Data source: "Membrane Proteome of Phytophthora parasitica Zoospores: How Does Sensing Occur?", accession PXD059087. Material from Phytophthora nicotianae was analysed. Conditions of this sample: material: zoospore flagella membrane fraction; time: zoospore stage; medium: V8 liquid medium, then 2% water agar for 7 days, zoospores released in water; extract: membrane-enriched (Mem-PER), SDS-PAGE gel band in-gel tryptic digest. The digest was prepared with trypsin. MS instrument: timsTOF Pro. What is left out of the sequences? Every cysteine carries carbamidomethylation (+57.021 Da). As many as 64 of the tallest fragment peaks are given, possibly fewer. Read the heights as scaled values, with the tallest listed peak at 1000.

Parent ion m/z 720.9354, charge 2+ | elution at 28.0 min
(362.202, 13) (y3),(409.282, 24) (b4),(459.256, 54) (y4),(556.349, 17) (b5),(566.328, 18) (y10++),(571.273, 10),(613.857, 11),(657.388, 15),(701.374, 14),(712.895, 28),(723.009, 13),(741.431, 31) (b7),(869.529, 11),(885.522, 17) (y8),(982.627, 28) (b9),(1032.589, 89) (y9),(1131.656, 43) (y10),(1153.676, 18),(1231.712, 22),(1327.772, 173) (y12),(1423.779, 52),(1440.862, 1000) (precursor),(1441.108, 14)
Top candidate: LPVVFNALKPQSK
Confidence in the match: 99%
Modifications: none | Calculated mass: 1439.8500 Da | Intensity explained: 88% | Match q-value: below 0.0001 | Observed mass: 1439.856 Da | Order not shown by the fragments: P2-V3, N6-A7, L8-K9, Q11-K13